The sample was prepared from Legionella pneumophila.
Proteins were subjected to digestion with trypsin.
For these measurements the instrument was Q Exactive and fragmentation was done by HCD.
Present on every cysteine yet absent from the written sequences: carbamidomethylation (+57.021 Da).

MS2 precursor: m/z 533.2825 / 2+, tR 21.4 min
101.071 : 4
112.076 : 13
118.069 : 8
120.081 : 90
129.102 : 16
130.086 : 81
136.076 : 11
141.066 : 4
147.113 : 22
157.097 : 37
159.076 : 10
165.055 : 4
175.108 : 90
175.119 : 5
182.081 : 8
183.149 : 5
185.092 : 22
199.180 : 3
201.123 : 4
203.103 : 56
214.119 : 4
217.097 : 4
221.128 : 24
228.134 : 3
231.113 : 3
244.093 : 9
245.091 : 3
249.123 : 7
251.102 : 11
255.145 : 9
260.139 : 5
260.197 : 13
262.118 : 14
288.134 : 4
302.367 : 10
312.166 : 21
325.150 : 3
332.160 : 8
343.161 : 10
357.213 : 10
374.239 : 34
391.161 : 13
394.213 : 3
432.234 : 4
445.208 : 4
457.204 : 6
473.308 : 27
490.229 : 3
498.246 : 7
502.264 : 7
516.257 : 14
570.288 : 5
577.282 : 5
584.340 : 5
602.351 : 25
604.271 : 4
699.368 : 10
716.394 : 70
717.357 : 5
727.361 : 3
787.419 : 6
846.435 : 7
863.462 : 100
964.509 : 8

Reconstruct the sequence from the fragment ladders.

The precursor ion (m/z 533.2825, charge 2+) has a neutral mass of 1064.550 Da.

From the C-terminus, the y series, with water plus one proton (19.018) as its origin:
y1 147.113: +128.095 = K
y2 260.197: +113.084 = L/I
y3 374.239: +114.042 = N
y4 473.308: +99.069 = V
y5 602.351: +129.043 = E
y6 716.394: +114.043 = N
y7 863.462: +147.068 = F
y8 964.509: +101.047 = T
The whole peptide (MH+) lies 101.05 above the last y ion, matching T

The match is the peptide TTFNEVNLK. Its calculated mass is 1064.550 Da. The ladders do not distinguish L from I.

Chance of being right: 0.99
Assignments:
120.08	imm(F)
129.10	y1-H2O+
130.09	y1-NH3+
147.11	y1+
175.11	a2+
185.09	b2-H2O+
203.10	b2+
214.12	internal VN
221.13	internal TF-CO
228.13	internal NL
231.11	internal TF-H2O
244.09	internal NE
249.12	internal TF
260.20	y2+
262.12	internal FN
325.15	internal NEV-H2O
332.16	b3-H2O+
343.16	internal NEV
357.21	y3-NH3+
374.24	y3+
391.16	internal FNE
432.23	y7++
457.20	internal NEVN
473.31	y4+
490.23	internal FNEV
584.34	y5-H2O+
602.35	y5+
699.37	y6-NH3+
716.39	y6+
846.44	y7-NH3+
863.46	y7+
964.51	y8+